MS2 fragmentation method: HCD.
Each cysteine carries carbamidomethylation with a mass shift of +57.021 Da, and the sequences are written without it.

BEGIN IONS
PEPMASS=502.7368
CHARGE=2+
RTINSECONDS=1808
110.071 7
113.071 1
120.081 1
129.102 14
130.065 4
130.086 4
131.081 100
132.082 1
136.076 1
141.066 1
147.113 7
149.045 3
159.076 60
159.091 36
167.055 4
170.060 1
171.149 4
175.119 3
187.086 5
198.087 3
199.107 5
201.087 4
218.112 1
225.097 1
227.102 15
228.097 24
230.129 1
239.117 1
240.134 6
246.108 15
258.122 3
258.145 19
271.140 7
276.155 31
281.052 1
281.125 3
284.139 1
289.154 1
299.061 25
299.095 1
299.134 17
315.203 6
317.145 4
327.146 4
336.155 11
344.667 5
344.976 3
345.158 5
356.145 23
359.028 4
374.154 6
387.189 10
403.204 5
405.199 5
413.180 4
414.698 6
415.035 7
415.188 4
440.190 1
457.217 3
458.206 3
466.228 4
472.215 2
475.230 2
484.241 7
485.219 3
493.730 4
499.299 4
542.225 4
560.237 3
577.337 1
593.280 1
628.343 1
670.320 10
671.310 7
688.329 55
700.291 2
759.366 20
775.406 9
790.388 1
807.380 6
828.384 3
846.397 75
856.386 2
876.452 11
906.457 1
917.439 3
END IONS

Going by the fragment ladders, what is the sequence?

The precursor ion (m/z 502.7368, charge 2+) has a neutral mass of 1003.459 Da.

Series: y; read from: C-terminus; start: water plus a proton (19.018):
y1 147.113: +128.095 = K
y2 276.155: +129.042 = E
y3 405.199: +129.044 = E
y5 688.329: +283.130 = a gap consistent with P + W
y6 759.366: +71.037 = A
y7 846.397: +87.031 = S
y8 917.439: +71.042 = A
Between the last y ion and the whole peptide (MH+): 87.03 = S

b ions, from the N-terminus, starting at a proton (1.007):
b2 159.076: +158.069 = a gap consistent with A + S, or G + T
b3 246.108: +87.032 = S
b4 317.145: +71.037 = A

Sequence with mass gaps: SASA[gap 283.130]EEK.

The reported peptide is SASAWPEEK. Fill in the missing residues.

WP accounts for the 283.130 gap (calc. 283.132).
The peptide's calculated mass is 1003.461 Da.

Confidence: 0.99
Fragment matches:
- y1-H2O, 129.102
- y1-NH3, 130.086
- a2, 131.081
- b2-H2O, 141.066
- y1, 147.113
- b2, 159.076
- Imm-W, 159.091
- internal-PE-CO, 199.107
- a3, 218.112
- internal-PE, 227.102
- b3-H2O, 228.097
- internal-AW-CO, 230.129
- b3, 246.108
- internal-AW, 258.122
- y2-H2O, 258.145
- y2, 276.155
- internal-WP, 284.139
- b4-H2O, 299.134
- b4, 317.145
- internal-SAW-H2O, 327.146
- y5-NH3^2, 336.155
- y5^2, 344.667
- internal-SAW, 345.158
- internal-PEE, 356.145
- y3-H2O, 387.189
- y3, 405.199
- internal-WPE, 413.180
- y7-H2O^2, 414.698
- y7-NH3^2, 415.188
- y4-H2O, 484.241
- prec-H2O^2, 493.730
- internal-WPEE, 542.225
- y5-H2O, 670.320
- y5, 688.329
- y6, 759.366
- y7-H2O, 828.384
- y7, 846.397
- y8, 917.439